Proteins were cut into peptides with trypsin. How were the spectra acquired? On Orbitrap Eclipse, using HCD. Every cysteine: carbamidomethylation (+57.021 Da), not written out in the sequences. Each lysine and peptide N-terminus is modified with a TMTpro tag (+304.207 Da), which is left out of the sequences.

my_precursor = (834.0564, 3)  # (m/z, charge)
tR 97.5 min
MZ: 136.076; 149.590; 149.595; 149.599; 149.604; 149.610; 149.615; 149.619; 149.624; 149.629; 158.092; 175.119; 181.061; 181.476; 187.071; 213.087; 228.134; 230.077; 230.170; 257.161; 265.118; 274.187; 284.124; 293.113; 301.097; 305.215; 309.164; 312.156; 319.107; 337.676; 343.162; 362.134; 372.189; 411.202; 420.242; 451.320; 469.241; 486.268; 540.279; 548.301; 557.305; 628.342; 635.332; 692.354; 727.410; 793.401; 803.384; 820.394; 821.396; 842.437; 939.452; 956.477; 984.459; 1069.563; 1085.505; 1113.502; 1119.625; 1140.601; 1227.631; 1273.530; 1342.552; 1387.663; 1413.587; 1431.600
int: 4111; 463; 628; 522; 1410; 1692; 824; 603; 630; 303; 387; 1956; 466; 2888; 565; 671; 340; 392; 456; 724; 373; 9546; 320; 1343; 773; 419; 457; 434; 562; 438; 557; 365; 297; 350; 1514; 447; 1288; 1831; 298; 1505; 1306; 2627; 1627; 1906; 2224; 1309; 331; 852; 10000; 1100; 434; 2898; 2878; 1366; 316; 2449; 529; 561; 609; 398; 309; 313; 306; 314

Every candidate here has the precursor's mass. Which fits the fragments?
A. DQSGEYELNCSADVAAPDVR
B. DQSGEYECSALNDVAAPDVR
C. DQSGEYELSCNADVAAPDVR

Best fit: B
Matched fragment ions of the b and y series: 15 for A, 21 for B and 15 for C.

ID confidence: 99%
Peak annotations: 821.396 is b5; 274.187 is y2; 136.076 is imm. Y; 956.477 is y9; 984.459 is b6; 628.342 is y6; 1113.502 is b7; 727.410 is y7; 175.119 is y1; 692.354 is b4; 486.268 is y4; 635.332 is b3; 420.242 is b1; 548.301 is b2; 1069.563 is y10; 293.113 is EY internal; 793.401 is a5; 557.305 is y5; 469.241 is y4-NH3; 842.437 is y8; 301.097 is CSA-H2O internal; 257.161 is y2-NH3; 213.087 is PD internal; 1227.631 is y12; 187.071 is GE internal; 319.107 is CSA internal; 1140.601 is y11; 343.162 is LND internal; 939.452 is y9-NH3; 312.156 is PDV internal; 305.215 is tag ion; 1273.530 is b8; 230.077 is ND internal; 158.092 is y1-NH3; 265.118 is EY-CO internal; 228.134 is LN internal; 803.384 is b5-H2O; 284.124 is APD internal; 1085.505 is a7; 1431.600 is b10; 1387.663 is y13; 1342.552 is b9-H2O; 1413.587 is b10-H2O; 540.279 is y5-NH3; 372.189 is y3-NH3